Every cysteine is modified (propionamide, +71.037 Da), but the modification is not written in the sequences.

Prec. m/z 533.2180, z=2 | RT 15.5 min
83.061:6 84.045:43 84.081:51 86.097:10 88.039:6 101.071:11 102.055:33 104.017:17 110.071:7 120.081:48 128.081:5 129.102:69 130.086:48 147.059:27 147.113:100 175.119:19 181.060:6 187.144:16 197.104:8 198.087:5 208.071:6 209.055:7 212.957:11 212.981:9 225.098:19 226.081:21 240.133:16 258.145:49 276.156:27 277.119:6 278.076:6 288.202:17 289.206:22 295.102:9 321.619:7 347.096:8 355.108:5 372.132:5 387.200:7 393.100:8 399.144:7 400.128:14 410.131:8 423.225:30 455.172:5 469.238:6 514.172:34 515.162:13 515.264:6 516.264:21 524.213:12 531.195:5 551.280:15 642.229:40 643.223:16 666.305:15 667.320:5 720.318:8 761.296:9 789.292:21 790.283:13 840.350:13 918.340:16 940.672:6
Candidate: [Gln->pyro-Glu]-QNCDQFEK
Confidence in the match: secure
Molecular formula: C44H64N12O17S
Theoretical neutral mass: 1064.4233 Da
Precursor error: -1.7 ppm
Backbone bonds with an ion: 6 of 7
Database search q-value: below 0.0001
Protein match: Albumin (ALB, P02769)
Location: 413-420
Taxon: Bos taurus
Observed mass: 1064.421 Da
Order not fixed by the main ion series: Q1-N2
What each peak is: a1 = 84.045, K-17 immonium = 84.081, D immonium = 88.039, Q immonium = 101.071, E immonium = 102.055, F immonium = 120.081, y1-18 = 129.102, y1-17 = 130.086, y1 = 147.113, a2 = 198.087, b2-18 = 208.071, b2-17 = 209.055, b2 = 226.081, y2-18 = 258.145, y2 = 276.156, FE internal = 277.119, a3 = 372.132, b3 = 400.128, y3 = 423.225, b4 = 515.162, precursor-18(2+) = 524.213, y4 = 551.280, b5 = 643.223, y5 = 666.305, b6 = 790.283, y6 = 840.350

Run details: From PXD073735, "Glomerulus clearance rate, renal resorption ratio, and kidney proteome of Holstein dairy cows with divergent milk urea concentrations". The sample was prepared from Bos taurus. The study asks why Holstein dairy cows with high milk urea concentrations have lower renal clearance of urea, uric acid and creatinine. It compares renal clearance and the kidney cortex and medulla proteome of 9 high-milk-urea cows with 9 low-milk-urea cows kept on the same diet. Proteins were proteolysed with trypsin. The instrument used was Q Exactive HF.